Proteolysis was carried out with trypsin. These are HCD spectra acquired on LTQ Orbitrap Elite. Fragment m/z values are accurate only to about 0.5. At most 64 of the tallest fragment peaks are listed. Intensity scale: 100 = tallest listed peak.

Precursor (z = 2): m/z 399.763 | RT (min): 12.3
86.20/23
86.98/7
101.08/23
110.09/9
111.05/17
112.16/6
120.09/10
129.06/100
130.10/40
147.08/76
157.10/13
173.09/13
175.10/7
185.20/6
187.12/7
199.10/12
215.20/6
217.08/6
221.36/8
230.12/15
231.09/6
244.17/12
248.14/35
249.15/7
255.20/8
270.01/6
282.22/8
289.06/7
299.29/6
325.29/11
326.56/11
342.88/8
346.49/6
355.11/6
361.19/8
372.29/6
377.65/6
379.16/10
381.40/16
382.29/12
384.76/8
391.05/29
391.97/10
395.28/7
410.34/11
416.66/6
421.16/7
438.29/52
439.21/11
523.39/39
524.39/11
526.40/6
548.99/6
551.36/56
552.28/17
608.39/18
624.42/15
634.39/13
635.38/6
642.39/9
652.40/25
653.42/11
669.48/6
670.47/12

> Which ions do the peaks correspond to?
86.20 -> L/I immonium, 129.06 -> a_1, 147.08 -> y_1, 230.12 -> y_2-H2O, 248.14 -> y_2, 325.29 -> b_3, 361.19 -> y_3, 391.05 -> parent-H2O^2+, 421.16 -> b_4-NH3, 438.29 -> b_4, 439.21 -> b_4 isotope, 551.36 -> b_5, 552.28 -> b_5 isotope, 624.42 -> y_6-H2O or a_6, 634.39 -> b_6-H2O, 642.39 -> y_6, 652.40 -> b_6, 653.42 -> b_6 isotope

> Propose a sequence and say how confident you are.
RPALLTK
Probability correct: 0.98
Alternatives: none

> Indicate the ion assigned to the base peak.
Peak m/z 129.06 -> a_1: the first residue (R), charge 1+, minus CO.

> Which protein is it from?
Large ribosomal subunit protein uL22 (rplV, B8I7Y4, Ruminiclostridium cellulolyticum), residues 31 to 37.

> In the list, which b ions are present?
b3, b4, b5 and b6.

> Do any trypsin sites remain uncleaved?
No.